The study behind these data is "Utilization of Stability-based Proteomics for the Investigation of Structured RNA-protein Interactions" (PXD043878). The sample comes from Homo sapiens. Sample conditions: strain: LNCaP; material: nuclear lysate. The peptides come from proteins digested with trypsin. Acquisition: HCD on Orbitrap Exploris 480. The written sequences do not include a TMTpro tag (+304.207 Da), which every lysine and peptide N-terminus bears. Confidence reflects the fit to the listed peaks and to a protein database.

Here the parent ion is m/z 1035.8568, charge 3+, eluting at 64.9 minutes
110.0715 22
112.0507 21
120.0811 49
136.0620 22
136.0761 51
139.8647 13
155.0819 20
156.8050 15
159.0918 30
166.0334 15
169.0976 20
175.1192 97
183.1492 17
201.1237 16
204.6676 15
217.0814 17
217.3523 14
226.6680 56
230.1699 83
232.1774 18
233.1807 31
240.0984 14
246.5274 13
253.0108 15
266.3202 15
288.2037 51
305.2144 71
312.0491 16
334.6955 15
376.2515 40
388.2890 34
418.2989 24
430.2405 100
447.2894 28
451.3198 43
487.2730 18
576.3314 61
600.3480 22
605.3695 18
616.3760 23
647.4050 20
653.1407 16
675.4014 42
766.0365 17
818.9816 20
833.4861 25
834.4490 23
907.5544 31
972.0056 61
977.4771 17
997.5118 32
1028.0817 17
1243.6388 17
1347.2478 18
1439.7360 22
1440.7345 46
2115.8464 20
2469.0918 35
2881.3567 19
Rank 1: AAEVWM[Oxidation]DEYKNFYYAAVPSAR
Certainty: 0.90
Also possible: n/a
PTMs: oxidation on M6
Molecular formula: C131[13C]14H211N29[15N]4O40S
Monoisotopic mass: 3104.5563 Da
Precursor error: -2.5 ppm
Explained intensity: 38%
Bonds covered: 9 of 20
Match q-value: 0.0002
Taxon: Homo sapiens
Residues the ladder does not order: W5-F12, Y14-A15, A16-V17, P18-A20
Labelled peaks:
ion	m/z
y1	175.12
y4	430.24
y6	600.35
y8	834.45
y9	997.51
b1	376.25
b2	447.29
b3	576.33
b4	675.40
a4	647.41
imm(F)	120.08
imm(Y)	136.08
imm(W)	159.09
tag ion	305.21